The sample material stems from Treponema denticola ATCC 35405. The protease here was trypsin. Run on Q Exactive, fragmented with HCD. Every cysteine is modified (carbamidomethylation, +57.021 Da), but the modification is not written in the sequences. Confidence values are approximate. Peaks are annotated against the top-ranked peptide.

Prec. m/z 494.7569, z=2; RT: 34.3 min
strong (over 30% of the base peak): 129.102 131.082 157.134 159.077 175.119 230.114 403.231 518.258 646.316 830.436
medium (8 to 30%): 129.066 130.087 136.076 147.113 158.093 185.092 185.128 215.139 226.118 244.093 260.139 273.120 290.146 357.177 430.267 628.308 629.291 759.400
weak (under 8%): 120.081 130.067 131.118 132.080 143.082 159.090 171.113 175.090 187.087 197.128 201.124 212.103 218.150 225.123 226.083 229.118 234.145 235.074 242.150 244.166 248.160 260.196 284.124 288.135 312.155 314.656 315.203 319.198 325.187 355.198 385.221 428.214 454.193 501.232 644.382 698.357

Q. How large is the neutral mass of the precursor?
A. (m/z − 1.00728) × 2 = 987.499 Da.

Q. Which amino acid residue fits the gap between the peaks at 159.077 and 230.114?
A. Gap: 71.037 | Match: alanine (A) | Residue mass: 71.037

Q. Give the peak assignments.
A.
175.119 y1+ +R
290.146 y2+ +D
403.231 y3+ +I
518.258 y4+ +D
646.316 y5+ +Q
759.400 y6+ +I
830.436 y7+ +A
159.077 b2+ +SA
230.114 b3+ +A
158.093 y1-NH3+
273.120 y2-NH3+
385.221 y3-H2O+
501.232 y4-NH3+
628.308 y5-H2O+
629.291 y5-NH3+
314.656 y5-H2O++
212.103 b3-H2O+
325.187 b4-H2O+
131.082 a2+
143.082 internal-AA
157.134 internal-AI-CO
185.128 internal-AI
201.124 internal-DI-CO
229.118 internal-DI
242.150 internal-IQ
244.093 internal-QD
357.177 internal-IQD
428.214 internal-AIQD

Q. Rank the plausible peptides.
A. SAAIQDIDR
Estimated probability: 99%